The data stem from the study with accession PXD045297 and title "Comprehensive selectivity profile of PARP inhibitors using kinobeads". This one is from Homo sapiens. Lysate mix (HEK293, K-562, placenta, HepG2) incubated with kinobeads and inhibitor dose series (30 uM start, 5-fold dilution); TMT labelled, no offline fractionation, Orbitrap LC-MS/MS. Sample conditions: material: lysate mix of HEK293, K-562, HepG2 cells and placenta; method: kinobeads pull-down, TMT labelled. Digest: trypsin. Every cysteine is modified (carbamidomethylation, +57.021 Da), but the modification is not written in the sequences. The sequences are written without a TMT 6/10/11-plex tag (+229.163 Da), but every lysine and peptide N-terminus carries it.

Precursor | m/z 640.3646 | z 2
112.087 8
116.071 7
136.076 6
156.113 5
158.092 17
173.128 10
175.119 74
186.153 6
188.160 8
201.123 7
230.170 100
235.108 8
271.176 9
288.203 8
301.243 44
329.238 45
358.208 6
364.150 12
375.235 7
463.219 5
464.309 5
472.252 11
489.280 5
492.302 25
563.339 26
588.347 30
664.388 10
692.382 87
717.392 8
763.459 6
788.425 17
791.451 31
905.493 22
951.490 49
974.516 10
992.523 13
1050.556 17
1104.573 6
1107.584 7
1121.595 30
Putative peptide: VYAEVNSLR
How sure: 99%
Also possible: none in contention
Elemental formula: C54[13C]4H95N14[15N]O17
Explained intensity: 89%
Identified fragments: 175.119 (y1), 288.203 (y2), 375.235 (y3), 489.280 (y4), 588.347 (y5), 717.392 (y6), 788.425 (y7), 951.490 (y8), 329.238 (b1), 492.302 (b2), 563.339 (b3), 692.382 (b4), 791.451 (b5), 905.493 (b6), 992.523 (b7), 158.092 (y1-NH3), 271.176 (y2-NH3), 358.208 (y3-NH3), 472.252 (y4-NH3), 974.516 (b7-H2O), 301.243 (a1), 464.309 (a2), 664.388 (a4), 763.459 (a5), 173.128 (internal SL-CO), 201.123 (internal SL), 235.108 (internal YA), 364.150 (internal YAE), 463.219 (internal YAEV), 112.087 (imm. R-NH3), 136.076 (imm. Y), 230.170 (intact tag)